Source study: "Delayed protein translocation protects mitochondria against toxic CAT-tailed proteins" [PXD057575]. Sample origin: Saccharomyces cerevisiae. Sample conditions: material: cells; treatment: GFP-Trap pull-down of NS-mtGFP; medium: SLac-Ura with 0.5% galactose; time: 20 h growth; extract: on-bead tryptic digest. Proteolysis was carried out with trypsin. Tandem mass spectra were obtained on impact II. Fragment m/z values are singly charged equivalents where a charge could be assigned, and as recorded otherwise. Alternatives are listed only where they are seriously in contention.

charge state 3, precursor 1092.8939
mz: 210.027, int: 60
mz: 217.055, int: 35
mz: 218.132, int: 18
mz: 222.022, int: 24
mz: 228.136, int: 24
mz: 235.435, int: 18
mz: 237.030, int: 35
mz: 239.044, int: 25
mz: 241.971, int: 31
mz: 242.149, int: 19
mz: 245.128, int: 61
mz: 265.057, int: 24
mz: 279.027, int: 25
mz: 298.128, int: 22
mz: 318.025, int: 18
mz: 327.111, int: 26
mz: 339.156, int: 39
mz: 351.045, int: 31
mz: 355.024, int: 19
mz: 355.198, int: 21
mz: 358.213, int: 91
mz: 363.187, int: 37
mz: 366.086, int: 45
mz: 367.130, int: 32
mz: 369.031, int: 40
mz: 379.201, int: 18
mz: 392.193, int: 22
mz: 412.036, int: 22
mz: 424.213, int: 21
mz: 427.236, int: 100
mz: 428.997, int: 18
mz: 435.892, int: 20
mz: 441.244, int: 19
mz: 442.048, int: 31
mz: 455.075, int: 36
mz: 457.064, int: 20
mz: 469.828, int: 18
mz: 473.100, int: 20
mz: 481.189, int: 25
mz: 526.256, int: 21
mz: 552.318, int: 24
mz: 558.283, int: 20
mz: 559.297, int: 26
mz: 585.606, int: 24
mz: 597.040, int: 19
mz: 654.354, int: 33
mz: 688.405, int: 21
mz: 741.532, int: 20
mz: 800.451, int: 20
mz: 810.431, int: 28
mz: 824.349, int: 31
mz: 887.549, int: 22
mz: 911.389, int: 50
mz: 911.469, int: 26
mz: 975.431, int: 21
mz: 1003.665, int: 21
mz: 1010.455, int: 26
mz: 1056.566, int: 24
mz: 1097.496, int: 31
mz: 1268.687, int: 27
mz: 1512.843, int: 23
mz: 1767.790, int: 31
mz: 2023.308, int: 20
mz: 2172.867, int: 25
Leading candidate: TSIANALAGELQVPFISISAPSVVSGMSGESEK (0.60); alternatively none of these (0.40)
What each peak is: 911.389 (y9), 363.187 (y3), 654.354 (b7-NH3), 824.349 (y8), 1268.687 (b13), 1010.455 (y10), 355.198 (b4-H2O), 558.283 (b6)